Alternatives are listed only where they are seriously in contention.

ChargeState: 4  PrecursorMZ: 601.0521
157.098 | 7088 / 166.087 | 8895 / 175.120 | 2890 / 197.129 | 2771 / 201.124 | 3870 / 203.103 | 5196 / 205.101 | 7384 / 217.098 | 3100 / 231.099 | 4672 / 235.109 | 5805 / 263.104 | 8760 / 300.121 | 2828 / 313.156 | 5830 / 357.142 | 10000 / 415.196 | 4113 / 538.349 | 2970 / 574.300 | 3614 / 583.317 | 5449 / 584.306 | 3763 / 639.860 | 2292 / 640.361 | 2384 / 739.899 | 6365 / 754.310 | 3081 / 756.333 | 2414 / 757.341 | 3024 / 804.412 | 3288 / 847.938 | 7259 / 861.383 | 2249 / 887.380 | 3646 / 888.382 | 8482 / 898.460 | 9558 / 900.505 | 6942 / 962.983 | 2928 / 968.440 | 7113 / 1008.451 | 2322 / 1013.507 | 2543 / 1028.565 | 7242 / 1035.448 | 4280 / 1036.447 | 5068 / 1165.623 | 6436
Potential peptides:
#1 FN[Deamidated]LTETSEAEIHQSFQHLLR: 98%
Monoisotopic mass: 2400.1710 Da | Backbone bonds with an ion: 12 of 19 | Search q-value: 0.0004 | Observed mass: 2400.179 Da
Peak labels:
- 175.120: y1
- 203.103: internal-TE-CO
- 231.099: internal-TE
- 235.109: a2
- 263.104: b2
- 538.349: y4
- 583.317: y9++
- 639.860: y10++
- 640.361: y10++ 13C
- 739.899: y12++
- 847.938: y14++
- 898.460: y15++
- 900.505: y7
- 962.983: y16++
- 1013.507: y17++
- 1028.565: y8
- 1165.623: y9

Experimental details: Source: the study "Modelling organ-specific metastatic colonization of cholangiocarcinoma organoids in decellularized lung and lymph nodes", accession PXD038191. This one is from Homo sapiens. Experimental condition: material: decellularized lung tissue. Digestion: trypsin. Fragment spectra were generated by HCD and measured on Orbitrap Fusion Lumos.